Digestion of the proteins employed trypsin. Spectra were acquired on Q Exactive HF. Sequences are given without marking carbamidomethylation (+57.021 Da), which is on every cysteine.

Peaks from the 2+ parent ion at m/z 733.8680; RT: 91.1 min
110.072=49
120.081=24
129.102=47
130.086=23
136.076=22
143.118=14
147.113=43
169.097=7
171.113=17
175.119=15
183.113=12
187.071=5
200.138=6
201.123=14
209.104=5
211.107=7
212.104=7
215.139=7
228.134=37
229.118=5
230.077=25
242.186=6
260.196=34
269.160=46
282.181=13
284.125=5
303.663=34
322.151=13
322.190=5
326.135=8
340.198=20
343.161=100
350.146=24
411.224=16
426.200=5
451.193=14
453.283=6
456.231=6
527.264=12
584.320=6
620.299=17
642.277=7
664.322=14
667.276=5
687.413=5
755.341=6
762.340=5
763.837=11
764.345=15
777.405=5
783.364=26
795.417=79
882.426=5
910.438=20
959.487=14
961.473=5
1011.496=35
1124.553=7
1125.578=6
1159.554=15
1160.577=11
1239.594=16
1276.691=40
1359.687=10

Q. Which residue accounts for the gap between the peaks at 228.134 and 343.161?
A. Difference 115.027, in line with aspartate (D) (residue mass 115.027).

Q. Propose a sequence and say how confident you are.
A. INDLTDPNMLAHL (almost certain)

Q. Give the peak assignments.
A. 110.072 is H immonium, 200.138 is a2, 211.107 is b2-NH3, 228.134 is b2, 269.160 is y2, 322.190 is y3-H2O, 326.135 is b3-NH3, 340.198 is y3, 343.161 is b3, 453.283 is y4, 527.264 is int PNMLA, 584.320 is y5, 620.299 is y11(2+), 664.322 is int PNMLAH, 795.417 is y7, 910.438 is y8, 1011.496 is y9, 1239.594 is y11

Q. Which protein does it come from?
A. Glyceraldehyde-3-phosphate dehydrogenase (gapC, Q8DVV3), residues 32 to 44.

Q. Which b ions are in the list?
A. b2 and b3.

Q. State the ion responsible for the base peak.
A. That peak, m/z 343.161, is b3: the first 3 residues (IND), charge 1+.

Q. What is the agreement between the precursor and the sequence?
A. Error -1.4 ppm vs. calculated m/z 733.8690.